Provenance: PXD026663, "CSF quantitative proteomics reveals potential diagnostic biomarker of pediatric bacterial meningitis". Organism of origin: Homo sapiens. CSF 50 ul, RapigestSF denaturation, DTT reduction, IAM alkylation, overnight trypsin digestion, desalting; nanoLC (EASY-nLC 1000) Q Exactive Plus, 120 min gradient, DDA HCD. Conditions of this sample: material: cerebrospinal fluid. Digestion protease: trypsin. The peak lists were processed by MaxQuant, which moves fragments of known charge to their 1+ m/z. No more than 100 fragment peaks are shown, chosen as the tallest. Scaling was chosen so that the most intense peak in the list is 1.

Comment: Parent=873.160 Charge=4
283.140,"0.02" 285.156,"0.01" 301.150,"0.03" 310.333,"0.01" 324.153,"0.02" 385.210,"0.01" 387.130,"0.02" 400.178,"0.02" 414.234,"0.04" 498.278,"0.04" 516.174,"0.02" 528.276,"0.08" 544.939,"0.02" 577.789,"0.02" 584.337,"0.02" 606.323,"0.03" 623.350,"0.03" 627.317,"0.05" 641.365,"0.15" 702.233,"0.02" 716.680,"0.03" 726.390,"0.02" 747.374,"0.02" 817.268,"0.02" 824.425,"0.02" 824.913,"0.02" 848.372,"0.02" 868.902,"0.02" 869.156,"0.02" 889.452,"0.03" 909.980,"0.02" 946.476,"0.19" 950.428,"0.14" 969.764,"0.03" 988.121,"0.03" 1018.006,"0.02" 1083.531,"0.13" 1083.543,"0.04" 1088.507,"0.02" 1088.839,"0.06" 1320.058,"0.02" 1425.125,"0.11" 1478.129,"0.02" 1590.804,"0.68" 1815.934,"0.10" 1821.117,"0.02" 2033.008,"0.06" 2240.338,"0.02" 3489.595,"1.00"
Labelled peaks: 3489.595 precursor, 1590.804 y14, 946.476 y8, 641.365 b6, 950.428 b17++, 1083.531 y9, 1425.125 y25++, 1815.934 y16, 528.276 b5, 2033.008 y18, 627.317 y5, 414.234 internal GDKL, 498.278 y4, 889.452 y7, 716.680 y19+++, 623.350 b6-H2O, 988.121 y26+++, 301.150 internal GDK, 747.374 y13++, 869.156 precursor-NH3++++ isotope, 868.902 precursor-NH3++++, 726.390 y6, 516.174 internal PEC(cam)E, 387.130 internal PEC(cam), 577.789 y10++, 400.178 b4, 324.153 internal PPE, 285.156 b3
Call: (cam)-AVGDKLPEC(cam)EADDGC(cam)PKPPEIAHGYVEHSVR - 70%
Precursor neutral mass: 3488.611 Da